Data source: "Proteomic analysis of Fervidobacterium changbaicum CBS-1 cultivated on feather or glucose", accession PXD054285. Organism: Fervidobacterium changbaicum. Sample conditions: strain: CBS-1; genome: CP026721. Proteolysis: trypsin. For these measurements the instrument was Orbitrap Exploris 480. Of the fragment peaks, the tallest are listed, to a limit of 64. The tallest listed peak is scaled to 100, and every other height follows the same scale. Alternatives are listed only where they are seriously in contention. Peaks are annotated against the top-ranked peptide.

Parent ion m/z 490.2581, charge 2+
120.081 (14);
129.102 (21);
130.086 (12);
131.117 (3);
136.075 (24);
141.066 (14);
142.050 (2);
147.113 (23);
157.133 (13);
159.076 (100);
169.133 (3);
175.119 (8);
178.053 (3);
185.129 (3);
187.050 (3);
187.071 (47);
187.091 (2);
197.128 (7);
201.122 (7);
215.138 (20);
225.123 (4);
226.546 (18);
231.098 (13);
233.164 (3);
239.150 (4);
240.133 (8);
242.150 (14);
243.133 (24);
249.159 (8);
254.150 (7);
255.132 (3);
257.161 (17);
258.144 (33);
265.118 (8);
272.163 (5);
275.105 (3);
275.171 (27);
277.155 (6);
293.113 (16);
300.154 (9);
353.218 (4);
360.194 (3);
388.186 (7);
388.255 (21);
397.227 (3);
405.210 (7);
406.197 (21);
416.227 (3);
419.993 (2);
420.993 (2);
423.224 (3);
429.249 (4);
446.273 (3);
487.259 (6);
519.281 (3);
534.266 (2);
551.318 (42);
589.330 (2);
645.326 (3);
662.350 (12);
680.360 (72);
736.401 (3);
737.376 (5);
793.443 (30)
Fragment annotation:
y1: 147.113
y2: 275.171
y3: 388.255
y4: 551.318
y5: 680.360
y6: 793.443
y6++: 397.227
b2: 187.071
b3: 300.154
y1-H2O: 129.102
y1-NH3: 130.086
y2-H2O: 257.161
y2-NH3: 258.144
y5-H2O: 662.350
a2: 159.076
a3: 272.163
internal AI-CO: 157.133
internal AI: 185.129
internal IE-CO: 215.138
internal IE-H2O: 225.123
internal LQ: 242.150
internal IE: 243.133
internal YL-CO: 249.159
internal EY-CO: 265.118
internal EY-H2O: 275.105
internal YL: 277.155
internal EY: 293.113
internal IEY-H2O: 388.186
internal YLQ: 405.210
internal IEY: 406.197
internal IEYL: 519.281
imm Y: 136.075
Best candidate: DAIEYLQK 0.99
PTMs: none
Matched intensity: 80%
Bond coverage: 6 of 7
Protein's organism: Fervidobacterium changbaicum
Observed mass: 978.502 Da
Residues the ladder does not order: D1-A2